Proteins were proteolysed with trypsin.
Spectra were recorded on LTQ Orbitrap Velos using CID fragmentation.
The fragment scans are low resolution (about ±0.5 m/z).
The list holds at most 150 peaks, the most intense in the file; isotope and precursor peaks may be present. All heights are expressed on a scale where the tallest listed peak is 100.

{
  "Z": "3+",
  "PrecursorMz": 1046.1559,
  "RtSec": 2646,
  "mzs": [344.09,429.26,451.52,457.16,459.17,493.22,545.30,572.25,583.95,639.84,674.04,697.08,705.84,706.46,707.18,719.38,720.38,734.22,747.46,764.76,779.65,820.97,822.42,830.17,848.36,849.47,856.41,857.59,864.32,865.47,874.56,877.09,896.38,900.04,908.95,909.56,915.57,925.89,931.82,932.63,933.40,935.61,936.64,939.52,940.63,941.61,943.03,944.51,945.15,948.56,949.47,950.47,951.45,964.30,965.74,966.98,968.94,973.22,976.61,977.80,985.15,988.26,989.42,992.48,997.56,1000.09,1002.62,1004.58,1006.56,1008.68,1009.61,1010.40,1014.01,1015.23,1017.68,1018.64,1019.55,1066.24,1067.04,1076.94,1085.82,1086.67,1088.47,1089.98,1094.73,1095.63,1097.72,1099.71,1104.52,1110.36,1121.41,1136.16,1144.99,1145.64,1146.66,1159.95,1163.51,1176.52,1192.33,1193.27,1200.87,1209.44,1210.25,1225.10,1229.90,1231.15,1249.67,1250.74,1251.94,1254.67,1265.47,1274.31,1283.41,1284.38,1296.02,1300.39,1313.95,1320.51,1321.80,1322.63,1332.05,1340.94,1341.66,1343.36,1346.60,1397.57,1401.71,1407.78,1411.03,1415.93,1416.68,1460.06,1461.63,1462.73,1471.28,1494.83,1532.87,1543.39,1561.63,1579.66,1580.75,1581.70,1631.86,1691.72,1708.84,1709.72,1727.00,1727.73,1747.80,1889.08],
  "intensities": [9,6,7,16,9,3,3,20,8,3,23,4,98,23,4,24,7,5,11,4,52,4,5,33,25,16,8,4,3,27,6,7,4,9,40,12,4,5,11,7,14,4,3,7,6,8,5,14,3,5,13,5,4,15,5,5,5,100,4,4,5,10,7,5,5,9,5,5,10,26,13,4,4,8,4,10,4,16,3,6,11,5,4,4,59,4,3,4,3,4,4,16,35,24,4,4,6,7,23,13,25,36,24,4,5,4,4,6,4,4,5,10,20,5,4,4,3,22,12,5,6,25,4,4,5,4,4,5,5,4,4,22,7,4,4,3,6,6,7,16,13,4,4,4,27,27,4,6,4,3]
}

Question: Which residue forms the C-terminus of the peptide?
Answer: Lysine, symbol K.

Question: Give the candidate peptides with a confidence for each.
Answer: [Acetyl]-ADDLDFETGDAGASATFPM[Oxidation]QC[Carbamidomethyl]SALRK[iTRAQ8plex], probability 0.99

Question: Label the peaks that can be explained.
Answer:
- y(7)^2, 583.95
- y(9)^2, 705.84
- y(10)^2, 779.65
- y(11)^2, 830.17
- y(12)^2, 865.47
- y(13)^2, 908.95
- y(14)^2, 944.51
- y(15)^2, 973.22
- y(17)^2, 1066.24
- y(18)^2, 1094.73
- y(19)^2, 1144.99
- y(21)^2, 1283.41
- y(22)^2, 1340.94
- y(23)^3, 931.82
- b(3), 344.09
- b(4), 457.16
- b(5), 572.25
- b(6), 719.38
- b(7), 848.36
- b(8), 949.47
- b(9), 1006.56
- b(10), 1121.41
- b(13), 1320.51
- b(16), 1579.66
- y(13)-H2O^2, 900.04
- y(19)-H2O^2, 1136.16
- y(21)-H2O^2, 1274.31
- b(16)-H2O, 1561.63
- y(16)^2 or y(25)^3, 1008.68
- b(23)^2 or y(20)^2, 1209.44
- b(6) isotope, 720.38
- b(7) isotope, 849.47
- b(8) isotope, 950.47
- b(16) isotope, 1580.75

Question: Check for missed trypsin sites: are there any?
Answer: 1 missed, following R25.